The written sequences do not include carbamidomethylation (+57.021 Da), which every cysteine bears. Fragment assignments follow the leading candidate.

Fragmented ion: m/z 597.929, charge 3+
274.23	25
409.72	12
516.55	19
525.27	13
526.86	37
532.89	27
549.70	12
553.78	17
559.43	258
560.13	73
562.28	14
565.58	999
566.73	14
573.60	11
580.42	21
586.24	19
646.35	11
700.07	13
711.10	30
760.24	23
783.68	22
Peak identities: {"y2": 274.23, "y13-H3PO4++": 783.68, "b12-H3PO4++": 711.10, "precursor-H3PO4+++": 565.58}
Assignment: KS(+79.97)AS(+79.97)FHTLDELEVR (75%) / KS(+79.97)ASFHT(+79.97)LDELEVR (15%) / KSAS(+79.97)FHT(+79.97)LDELEVR (5%)
The peaks do not settle the modification site.
Neutral mass: 1790.765 Da

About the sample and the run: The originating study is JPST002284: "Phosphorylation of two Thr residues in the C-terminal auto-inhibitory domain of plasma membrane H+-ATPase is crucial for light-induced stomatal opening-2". The sample material stems from Arabidopsis thaliana. The sample: material: guard cell protoplasts; extract: phosphopeptide enrichment (HAMMOC titania). The protease here was trypsin. The experiment used LTQ Orbitrap as its mass spectrometer. Fragment masses are of low resolution, good to about 0.5 m/z.